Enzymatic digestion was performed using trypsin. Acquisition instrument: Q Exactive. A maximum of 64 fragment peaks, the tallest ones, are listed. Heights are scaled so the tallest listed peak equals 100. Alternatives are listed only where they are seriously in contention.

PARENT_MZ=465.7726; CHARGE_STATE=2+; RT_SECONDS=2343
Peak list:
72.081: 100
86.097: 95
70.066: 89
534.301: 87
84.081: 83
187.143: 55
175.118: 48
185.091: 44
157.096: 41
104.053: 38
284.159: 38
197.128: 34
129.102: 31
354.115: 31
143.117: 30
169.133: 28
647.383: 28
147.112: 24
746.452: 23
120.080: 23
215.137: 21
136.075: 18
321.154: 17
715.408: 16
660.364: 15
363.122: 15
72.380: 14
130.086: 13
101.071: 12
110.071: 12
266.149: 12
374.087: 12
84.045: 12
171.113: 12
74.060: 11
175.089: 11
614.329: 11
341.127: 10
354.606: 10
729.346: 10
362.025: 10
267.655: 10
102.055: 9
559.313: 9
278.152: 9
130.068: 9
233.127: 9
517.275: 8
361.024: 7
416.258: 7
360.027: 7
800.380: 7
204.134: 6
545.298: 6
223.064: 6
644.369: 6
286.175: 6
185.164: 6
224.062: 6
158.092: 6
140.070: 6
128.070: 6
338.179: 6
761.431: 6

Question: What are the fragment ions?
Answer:
70.066  immonium P
72.081  immonium V
86.097  immonium L/I
136.075  immonium Y
157.096  a2
158.092  y1-NH3
169.133  internal-PV-CO
175.118  y1
185.091  b2
197.128  internal-PV
266.149  b3-H2O
267.655  y4^2
284.159  b3
321.154  y2-NH3
338.179  y2
517.275  y4-NH3
534.301  y4
647.383  y5
746.452  y6

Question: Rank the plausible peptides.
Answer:
  SPVLPVYR, probability 99%